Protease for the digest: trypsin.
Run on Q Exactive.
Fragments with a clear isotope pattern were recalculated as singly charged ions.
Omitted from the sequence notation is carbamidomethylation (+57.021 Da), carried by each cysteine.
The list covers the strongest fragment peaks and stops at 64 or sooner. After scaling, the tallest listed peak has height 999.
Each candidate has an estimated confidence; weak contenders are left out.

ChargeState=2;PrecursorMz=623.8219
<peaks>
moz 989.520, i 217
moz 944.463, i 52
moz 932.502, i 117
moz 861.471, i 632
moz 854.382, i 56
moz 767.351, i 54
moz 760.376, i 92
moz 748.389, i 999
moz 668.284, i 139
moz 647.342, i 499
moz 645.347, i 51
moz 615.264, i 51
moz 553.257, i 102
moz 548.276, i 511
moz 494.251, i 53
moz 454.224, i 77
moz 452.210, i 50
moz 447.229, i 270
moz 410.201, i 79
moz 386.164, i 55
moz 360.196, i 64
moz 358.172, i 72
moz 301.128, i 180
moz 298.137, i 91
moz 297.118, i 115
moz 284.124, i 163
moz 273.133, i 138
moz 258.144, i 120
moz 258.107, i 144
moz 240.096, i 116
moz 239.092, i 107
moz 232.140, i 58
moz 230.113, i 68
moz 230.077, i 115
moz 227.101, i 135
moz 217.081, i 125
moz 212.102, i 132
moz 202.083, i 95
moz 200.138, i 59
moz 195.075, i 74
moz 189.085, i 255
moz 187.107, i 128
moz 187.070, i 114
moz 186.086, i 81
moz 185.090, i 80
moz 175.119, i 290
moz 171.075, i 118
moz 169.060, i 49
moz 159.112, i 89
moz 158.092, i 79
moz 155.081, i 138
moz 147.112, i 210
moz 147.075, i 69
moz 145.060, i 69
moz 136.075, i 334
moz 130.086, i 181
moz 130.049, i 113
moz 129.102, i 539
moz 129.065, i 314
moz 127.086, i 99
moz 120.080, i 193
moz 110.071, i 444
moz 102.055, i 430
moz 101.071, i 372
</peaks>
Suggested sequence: GAEGALTVTSQGR (very high)
Calculated monoisotopic mass: 1245.6313 Da | Precursor error: -1.7 ppm | Matched intensity: 54% | Bond coverage: 11 of 12 | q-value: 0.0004 | Order not fixed by the main ion series: G1-A2
Interpreted peaks:
| m/z | ion |
|---|---|
| 101.071 | a2 |
| 102.055 | imm(E) |
| 129.065 | b2 |
| 158.092 | y1-NH3 |
| 169.060 | internal EG-H2O |
| 171.075 | internal TS-H2O |
| 175.119 | y1 |
| 186.086 | internal QG |
| 187.070 | internal EG |
| 189.085 | internal TS |
| 230.113 | a3 |
| 232.140 | y2 |
| 240.096 | b3-H2O |
| 258.107 | b3 |
| 297.118 | b4-H2O |
| 358.172 | a5 |
| 360.196 | y3 |
| 386.164 | b5 |
| 447.229 | y4 |
| 548.276 | y5 |
| 647.342 | y6 |
| 748.389 | y7 |
| 861.471 | y8 |
| 932.502 | y9 |
| 989.520 | y10 |